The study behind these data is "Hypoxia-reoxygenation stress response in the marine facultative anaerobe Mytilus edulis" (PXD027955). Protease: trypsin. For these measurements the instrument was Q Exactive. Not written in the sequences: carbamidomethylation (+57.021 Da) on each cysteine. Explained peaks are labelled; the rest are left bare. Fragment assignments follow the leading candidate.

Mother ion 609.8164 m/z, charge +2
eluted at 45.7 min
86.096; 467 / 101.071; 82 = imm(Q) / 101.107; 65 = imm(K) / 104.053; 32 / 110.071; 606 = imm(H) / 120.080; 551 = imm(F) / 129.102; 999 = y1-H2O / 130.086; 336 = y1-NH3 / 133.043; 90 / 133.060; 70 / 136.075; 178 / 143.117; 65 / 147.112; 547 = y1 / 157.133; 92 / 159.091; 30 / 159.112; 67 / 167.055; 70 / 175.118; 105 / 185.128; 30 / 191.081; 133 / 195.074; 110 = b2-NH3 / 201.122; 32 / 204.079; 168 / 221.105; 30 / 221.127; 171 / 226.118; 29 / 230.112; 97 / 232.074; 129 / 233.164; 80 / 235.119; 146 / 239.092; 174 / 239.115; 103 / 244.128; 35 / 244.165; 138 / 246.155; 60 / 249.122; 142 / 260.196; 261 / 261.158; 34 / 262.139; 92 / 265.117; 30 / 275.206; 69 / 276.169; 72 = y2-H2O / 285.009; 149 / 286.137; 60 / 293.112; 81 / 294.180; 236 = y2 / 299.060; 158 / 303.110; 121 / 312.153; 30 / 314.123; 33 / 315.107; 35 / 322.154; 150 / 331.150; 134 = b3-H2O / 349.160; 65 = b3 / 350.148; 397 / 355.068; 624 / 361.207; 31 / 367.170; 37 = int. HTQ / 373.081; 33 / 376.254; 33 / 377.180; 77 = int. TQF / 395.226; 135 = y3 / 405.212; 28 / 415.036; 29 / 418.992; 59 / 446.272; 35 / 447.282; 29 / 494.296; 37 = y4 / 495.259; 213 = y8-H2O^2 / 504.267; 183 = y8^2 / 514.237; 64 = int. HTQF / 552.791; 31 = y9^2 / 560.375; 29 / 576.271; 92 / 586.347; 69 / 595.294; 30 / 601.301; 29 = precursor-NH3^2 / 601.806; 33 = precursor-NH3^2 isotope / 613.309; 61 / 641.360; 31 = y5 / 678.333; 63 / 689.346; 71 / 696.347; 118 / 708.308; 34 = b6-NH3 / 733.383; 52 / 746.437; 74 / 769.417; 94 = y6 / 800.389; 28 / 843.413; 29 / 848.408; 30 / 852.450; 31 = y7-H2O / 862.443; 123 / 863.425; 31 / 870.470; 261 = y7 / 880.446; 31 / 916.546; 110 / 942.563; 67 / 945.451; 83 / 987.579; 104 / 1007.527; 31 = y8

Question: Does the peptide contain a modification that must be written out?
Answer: No.

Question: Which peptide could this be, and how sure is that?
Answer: NPHTQFVTFK (99%)

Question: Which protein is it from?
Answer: Small ribosomal subunit protein mS25 (MEDL_35000, A0A8S3SXW2), residues 59 to 68 (not unique: other genes encoding it, 1).

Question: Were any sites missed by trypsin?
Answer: No missed sites.

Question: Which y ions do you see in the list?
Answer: y1, y2, y3, y4, y5, y6, y7, y8 and y9.